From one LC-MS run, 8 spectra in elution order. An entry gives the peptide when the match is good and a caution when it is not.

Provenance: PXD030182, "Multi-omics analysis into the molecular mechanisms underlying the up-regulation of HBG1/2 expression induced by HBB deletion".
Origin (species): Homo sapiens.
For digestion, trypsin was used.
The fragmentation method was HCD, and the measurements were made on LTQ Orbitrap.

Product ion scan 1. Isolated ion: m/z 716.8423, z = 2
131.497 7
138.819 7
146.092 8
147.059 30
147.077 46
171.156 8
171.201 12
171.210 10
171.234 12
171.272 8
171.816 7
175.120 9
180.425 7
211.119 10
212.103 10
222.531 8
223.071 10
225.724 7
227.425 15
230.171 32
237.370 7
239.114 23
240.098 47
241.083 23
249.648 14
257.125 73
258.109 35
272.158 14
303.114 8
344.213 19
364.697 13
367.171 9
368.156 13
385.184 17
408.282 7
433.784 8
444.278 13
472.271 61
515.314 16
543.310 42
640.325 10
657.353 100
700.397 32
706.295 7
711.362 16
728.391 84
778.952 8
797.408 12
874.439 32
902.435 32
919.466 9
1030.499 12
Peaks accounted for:
| m/z | ion |
|---|---|
| 147.077 | y1 |
| 344.213 | b1 |
| 472.271 | b2 |
| 543.310 | b3 |
| 657.353 | b4 |
| 728.391 | b5 |
| 902.435 | b6 |
| 1030.499 | b7 |
| 257.125 | y2-H2O |
| 258.109 | y2-NH3 |
| 385.184 | y3-H2O |
| 640.325 | b4-NH3 |
| 711.362 | b5-NH3 |
| 444.278 | a2 |
| 515.314 | a3 |
| 700.397 | a5 |
| 874.439 | a6 |
| 303.114 | internal C[+71.0371]Q |
| 230.171 | intact tag |
Peptide call: [+229.1629]-NQANAC[+71.0371]QQQQ - 0.90

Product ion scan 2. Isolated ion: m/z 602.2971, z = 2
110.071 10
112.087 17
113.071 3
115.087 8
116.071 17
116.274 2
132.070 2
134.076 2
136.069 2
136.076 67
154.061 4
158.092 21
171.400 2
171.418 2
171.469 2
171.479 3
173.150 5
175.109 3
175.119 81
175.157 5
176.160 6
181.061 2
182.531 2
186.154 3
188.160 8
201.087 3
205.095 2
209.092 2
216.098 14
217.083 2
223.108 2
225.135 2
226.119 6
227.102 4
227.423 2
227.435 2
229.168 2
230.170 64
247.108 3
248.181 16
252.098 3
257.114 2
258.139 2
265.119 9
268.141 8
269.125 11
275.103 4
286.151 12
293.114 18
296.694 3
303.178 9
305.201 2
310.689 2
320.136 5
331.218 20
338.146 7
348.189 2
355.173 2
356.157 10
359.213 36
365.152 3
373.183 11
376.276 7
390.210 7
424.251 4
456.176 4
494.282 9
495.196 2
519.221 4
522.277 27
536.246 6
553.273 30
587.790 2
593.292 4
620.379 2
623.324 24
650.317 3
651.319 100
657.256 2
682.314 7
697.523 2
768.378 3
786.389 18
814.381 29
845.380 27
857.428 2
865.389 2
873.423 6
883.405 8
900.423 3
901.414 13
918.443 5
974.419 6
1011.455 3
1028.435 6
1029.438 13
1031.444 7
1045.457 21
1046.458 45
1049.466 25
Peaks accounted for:
| m/z | ion |
|---|---|
| 175.119 | y1 |
| 303.178 | y2 |
| 390.210 | y3 |
| 553.273 | y4 |
| 682.314 | y5 |
| 845.380 | y6 |
| 359.213 | b1 |
| 522.277 | b2 |
| 651.319 | b3 |
| 814.381 | b4 |
| 901.414 | b5 |
| 158.092 | y1-NH3 |
| 286.151 | y2-NH3 |
| 373.183 | y3-NH3 |
| 536.246 | y4-NH3 |
| 883.405 | b5-H2O |
| 1011.455 | b6-H2O |
| 331.218 | a1 |
| 494.282 | a2 |
| 623.324 | a3 |
| 786.389 | a4 |
| 873.423 | a5 |
| 593.292 | parent-H2O++ |
| 216.098 | internal SQ |
| 265.119 | internal YE-CO |
| 275.103 | internal YE-H2O |
| 293.114 | internal YE |
| 456.176 | internal YEY |
| 112.087 | immonium R-NH3 |
| 136.076 | immonium Y |
| 230.170 | intact tag |
Peptide call: [+229.1629]-EYEYSQR - 0.99
Backbone bonds with an ion: 6 of 6
Cleavage: one end was not made by the enzyme

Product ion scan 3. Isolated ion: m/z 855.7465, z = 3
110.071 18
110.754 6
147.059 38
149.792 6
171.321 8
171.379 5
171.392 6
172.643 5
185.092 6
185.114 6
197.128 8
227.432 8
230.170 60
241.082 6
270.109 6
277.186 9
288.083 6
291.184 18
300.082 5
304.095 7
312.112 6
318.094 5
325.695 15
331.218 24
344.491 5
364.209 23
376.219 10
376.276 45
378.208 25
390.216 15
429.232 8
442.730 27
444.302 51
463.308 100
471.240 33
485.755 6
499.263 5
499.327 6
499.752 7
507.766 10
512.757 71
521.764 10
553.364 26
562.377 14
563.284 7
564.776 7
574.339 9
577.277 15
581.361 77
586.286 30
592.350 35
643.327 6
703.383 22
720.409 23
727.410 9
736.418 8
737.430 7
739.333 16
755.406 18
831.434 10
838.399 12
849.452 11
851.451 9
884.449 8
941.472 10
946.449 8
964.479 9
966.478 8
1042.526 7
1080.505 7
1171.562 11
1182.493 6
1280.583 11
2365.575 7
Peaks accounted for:
| m/z | ion |
|---|---|
| 376.276 | y1 |
| 463.308 | y2 |
| 592.350 | y3 |
| 720.409 | y4 |
| 849.452 | y5 |
| 964.479 | y6 |
| 1280.583 | y9 |
| 331.218 | b1 |
| 444.302 | b2 |
| 581.361 | b3 |
| 291.184 | b3++ |
| 755.406 | b4 |
| 378.208 | b4++ |
| 884.449 | b5 |
| 442.730 | b5++ |
| 941.472 | b6 |
| 471.240 | b6++ |
| 1042.526 | b7 |
| 521.764 | b7++ |
| 1171.562 | b8 |
| 586.286 | b8++ |
| 574.339 | y3-H2O |
| 703.383 | y4-NH3 |
| 831.434 | y5-H2O |
| 512.757 | b7-H2O++ |
| 577.277 | b8-H2O++ |
| 553.364 | a3 |
| 727.410 | a4 |
| 300.082 | internal SDD-H2O |
| 304.095 | internal C[+71.0371]E |
| 312.112 | internal HC[+71.0371] |
| 318.094 | internal SDD |
| 110.071 | immonium H |
| 230.170 | intact tag |
Peptide call: [+229.1629]-TLHC[+71.0371]EGTEINSDDEQESK[+229.1629] isolated at M+1 - 0.90

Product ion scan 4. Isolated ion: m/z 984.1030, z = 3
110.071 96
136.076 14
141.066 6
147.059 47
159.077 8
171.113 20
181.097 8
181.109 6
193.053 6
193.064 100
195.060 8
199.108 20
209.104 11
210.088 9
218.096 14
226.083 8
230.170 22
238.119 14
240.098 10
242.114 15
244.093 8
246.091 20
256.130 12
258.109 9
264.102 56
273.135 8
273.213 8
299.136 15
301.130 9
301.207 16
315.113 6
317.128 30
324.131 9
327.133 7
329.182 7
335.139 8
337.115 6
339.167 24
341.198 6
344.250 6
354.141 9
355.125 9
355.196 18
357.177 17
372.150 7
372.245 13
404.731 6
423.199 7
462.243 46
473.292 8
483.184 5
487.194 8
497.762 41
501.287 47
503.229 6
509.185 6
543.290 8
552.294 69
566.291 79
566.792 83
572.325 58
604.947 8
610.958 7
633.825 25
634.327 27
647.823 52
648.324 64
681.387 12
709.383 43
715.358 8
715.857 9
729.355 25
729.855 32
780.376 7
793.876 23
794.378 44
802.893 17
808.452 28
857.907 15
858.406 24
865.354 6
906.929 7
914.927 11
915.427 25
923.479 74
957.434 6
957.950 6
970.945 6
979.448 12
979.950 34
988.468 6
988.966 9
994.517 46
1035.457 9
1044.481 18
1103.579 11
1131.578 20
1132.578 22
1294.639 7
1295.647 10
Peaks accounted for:
| m/z | ion |
|---|---|
| 193.064 | y1 |
| 264.102 | y2 |
| 335.139 | y3 |
| 509.185 | y4 |
| 865.354 | y8 |
| 301.207 | b1 |
| 372.245 | b2 |
| 501.287 | b3 |
| 572.325 | b4 |
| 709.383 | b5 |
| 355.196 | b5++ |
| 808.452 | b6 |
| 404.731 | b6++ |
| 923.479 | b7 |
| 462.243 | b7++ |
| 994.517 | b8 |
| 497.762 | b8++ |
| 1131.578 | b9 |
| 566.291 | b9++ |
| 1294.639 | b10 |
| 647.823 | b10++ |
| 729.355 | b11++ |
| 793.876 | b12++ |
| 857.907 | b13++ |
| 914.927 | b14++ |
| 979.448 | b15++ |
| 246.091 | y2-H2O |
| 317.128 | y3-H2O |
| 273.213 | a1 |
| 344.250 | a2 |
| 473.292 | a3 |
| 681.387 | a5 |
| 1103.579 | a9 |
| 141.066 | internal TG-H2O |
| 159.077 | internal TG |
| 171.113 | internal PT-CO |
| 181.097 | internal PT-H2O |
| 181.109 | internal AH-CO |
| 199.108 | internal PT |
| 209.104 | internal AH |
| 226.083 | internal NE-H2O |
| 238.119 | internal PTG-H2O |
| 240.098 | internal EQ-H2O |
| 244.093 | internal NE |
| 256.130 | internal PTG |
| 258.109 | internal EQ |
| 273.135 | internal HY-CO |
| 301.130 | internal HY |
| 324.131 | internal DAH |
| 327.133 | internal YY |
| 354.141 | internal EQN-H2O |
| 357.177 | internal PTGT |
| 372.150 | internal EQN |
| 423.199 | internal AHVD |
| 487.194 | internal DAHY |
| 110.071 | immonium H |
| 136.076 | immonium Y |
| 230.170 | intact tag |
| 566.792 | b9++ iso1 |
| 648.324 | b10++ iso1 |
| 729.855 | b11++ iso1 |
| 794.378 | b12++ iso1 |
| 858.406 | b13++ iso1 |
| 1132.578 | b9 iso1 |
| 1295.647 | b10 iso1 |
Peptide call: [+229.1629]-AAEAHVDAHYYEQNEQPTGTC[+71.0371]AAC[+71.0371] - 0.90

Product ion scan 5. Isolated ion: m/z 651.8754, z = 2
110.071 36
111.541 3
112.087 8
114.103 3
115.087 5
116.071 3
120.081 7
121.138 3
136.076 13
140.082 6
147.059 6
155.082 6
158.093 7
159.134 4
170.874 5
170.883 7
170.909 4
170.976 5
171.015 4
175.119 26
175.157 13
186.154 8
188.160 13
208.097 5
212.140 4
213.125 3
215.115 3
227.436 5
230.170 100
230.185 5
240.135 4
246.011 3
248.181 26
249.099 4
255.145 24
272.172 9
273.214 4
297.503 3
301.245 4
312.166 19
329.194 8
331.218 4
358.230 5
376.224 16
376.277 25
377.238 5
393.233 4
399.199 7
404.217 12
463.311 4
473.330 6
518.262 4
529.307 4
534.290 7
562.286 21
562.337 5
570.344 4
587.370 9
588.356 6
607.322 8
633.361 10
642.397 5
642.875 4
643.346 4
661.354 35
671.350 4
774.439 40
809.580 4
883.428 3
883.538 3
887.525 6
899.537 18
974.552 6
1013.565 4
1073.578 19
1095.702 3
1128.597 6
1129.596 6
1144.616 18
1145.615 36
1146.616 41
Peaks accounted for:
| m/z | ion |
|---|---|
| 175.119 | y1 |
| 272.172 | y2 |
| 329.194 | y3 |
| 529.307 | y5 |
| 642.397 | y6 |
| 899.537 | y9 |
| 404.217 | b1 |
| 562.286 | b3 |
| 661.354 | b4 |
| 774.439 | b5 |
| 887.525 | b6 |
| 974.552 | b7 |
| 158.093 | y1-NH3 |
| 255.145 | y2-NH3 |
| 312.166 | y3-NH3 |
| 399.199 | y4-NH3 |
| 643.346 | b4-H2O |
| 1013.565 | b8-H2O |
| 376.224 | a1 |
| 534.290 | a3 |
| 633.361 | a4 |
| 642.875 | parent-H2O++ |
| 112.087 | immonium R-NH3 |
| 230.170 | intact tag |
Peptide call: [+229.1629]-C[+71.0371]GTVLLSGPR - 0.90

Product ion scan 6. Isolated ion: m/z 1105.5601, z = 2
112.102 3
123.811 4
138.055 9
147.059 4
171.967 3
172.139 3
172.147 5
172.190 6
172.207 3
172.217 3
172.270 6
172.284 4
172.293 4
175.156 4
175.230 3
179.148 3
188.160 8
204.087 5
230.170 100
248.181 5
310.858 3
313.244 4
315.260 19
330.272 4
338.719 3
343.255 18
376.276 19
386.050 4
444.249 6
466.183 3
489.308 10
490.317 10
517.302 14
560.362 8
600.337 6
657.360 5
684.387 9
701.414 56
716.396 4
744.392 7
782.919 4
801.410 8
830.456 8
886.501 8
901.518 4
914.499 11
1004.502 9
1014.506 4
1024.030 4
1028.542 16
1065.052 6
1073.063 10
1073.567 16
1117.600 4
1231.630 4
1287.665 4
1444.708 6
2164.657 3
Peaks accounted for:
| m/z | ion |
|---|---|
| 376.276 | y1 |
| 490.317 | y2 |
| 701.414 | y4 |
| 830.456 | y5 |
| 1004.502 | y6 |
| 1231.630 | y8 |
| 343.255 | b1 |
| 517.302 | b2 |
| 684.387 | y4-NH3 |
| 600.337 | b3-CH4SO |
| 657.360 | b4-CH4SO |
| 744.392 | b5-CH4SO |
| 801.410 | b6-CH4SO |
| 914.499 | b7-CH4SO |
| 1028.542 | b8-CH4SO |
| 1444.708 | b11-CH4SO |
| 315.260 | a1 |
| 489.308 | a2 |
| 1073.063 | parent-CH4SO++ |
| 230.170 | intact tag |
| 1073.567 | parent-CH4SO++ iso1 |
Peptide call: [+229.1629]-LC[+71.0371]M[+15.9949]GSGLNLC[+71.0371]EPNNK[+229.1629] isolated at M+1 - 0.90

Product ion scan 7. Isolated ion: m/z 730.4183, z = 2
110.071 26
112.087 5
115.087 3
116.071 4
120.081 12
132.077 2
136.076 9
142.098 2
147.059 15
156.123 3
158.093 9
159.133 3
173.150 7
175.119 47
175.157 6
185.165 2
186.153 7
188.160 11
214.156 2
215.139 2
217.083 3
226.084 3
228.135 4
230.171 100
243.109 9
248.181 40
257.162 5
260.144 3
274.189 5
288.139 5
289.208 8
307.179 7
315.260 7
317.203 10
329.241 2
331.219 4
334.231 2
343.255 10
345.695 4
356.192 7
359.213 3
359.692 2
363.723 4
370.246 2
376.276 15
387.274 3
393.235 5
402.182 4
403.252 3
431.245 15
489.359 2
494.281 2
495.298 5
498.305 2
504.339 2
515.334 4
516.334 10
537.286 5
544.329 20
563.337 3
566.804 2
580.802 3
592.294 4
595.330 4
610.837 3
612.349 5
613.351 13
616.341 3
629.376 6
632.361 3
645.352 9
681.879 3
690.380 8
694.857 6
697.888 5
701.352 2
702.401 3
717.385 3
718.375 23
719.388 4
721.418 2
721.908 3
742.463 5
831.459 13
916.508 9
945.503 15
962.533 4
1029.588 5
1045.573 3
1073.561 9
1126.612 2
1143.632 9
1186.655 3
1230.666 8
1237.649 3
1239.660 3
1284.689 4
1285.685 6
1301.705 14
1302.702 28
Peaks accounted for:
| m/z | ion |
|---|---|
| 175.119 | y1 |
| 274.189 | y2 |
| 387.274 | y3 |
| 515.334 | y4 |
| 629.376 | y5 |
| 742.463 | y6 |
| 916.508 | y7 |
| 1029.588 | y8 |
| 1143.632 | y9 |
| 317.203 | b1 |
| 431.245 | b2 |
| 544.329 | b3 |
| 718.375 | b4 |
| 831.459 | b5 |
| 945.503 | b6 |
| 1073.561 | b7 |
| 1186.655 | b8 |
| 158.093 | y1-NH3 |
| 257.162 | y2-NH3 |
| 370.246 | y3-NH3 |
| 498.305 | y4-NH3 |
| 612.349 | y5-NH3 |
| 1126.612 | y9-NH3 |
| 701.352 | b4-NH3 |
| 289.208 | a1 |
| 403.252 | a2 |
| 516.334 | a3 |
| 690.380 | a4 |
| 1045.573 | a7 |
| 721.418 | parent-H2O++ |
| 721.908 | parent-NH3++ |
| 356.192 | internal INQ |
| 402.182 | internal NLC[+71.0371] |
| 112.087 | immonium R-NH3 |
| 230.171 | intact tag |
Peptide call: [+229.1629]-SNLC[+71.0371]INQLVR - 0.90

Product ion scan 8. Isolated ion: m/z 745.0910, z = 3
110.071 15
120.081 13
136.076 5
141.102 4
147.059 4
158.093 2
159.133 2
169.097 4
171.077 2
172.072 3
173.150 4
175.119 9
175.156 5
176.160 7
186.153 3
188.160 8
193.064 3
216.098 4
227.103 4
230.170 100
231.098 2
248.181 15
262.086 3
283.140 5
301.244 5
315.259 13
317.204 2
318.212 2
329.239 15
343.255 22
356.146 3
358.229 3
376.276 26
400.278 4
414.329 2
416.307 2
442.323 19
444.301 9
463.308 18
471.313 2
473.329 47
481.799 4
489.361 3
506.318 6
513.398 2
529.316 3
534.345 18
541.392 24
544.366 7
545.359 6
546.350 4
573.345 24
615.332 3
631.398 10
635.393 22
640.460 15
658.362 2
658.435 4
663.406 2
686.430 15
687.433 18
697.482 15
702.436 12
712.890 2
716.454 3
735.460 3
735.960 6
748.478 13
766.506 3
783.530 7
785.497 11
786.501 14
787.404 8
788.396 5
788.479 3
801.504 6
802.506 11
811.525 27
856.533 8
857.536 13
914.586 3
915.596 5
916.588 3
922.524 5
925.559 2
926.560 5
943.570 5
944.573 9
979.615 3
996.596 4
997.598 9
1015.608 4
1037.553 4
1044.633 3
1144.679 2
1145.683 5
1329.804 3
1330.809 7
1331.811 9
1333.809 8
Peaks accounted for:
| m/z | ion |
|---|---|
| 376.276 | y1 |
| 463.308 | y2 |
| 534.345 | y3 |
| 635.393 | y4 |
| 748.478 | y5 |
| 922.524 | y6 |
| 1037.553 | y7 |
| 329.239 | b1 |
| 442.323 | b2 |
| 541.392 | b3 |
| 640.460 | b4 |
| 697.482 | b5 |
| 811.525 | b6 |
| 979.615 | b8 |
| 787.404 | y13-H2O++ |
| 301.244 | a1 |
| 414.329 | a2 |
| 513.398 | a3 |
| 783.530 | a6 |
| 283.140 | internal NPA |
| 230.170 | intact tag |
Peptide call: [+229.1629]-VIVVGNPANTN[+0.9840]C[+71.0371]LTASK[+229.1629] isolated at M+2 - 0.80; else [+229.1629]-VIVVGNPAN[+0.9840]TNC[+71.0371]LTASK[+229.1629] isolated at M+2 - 0.10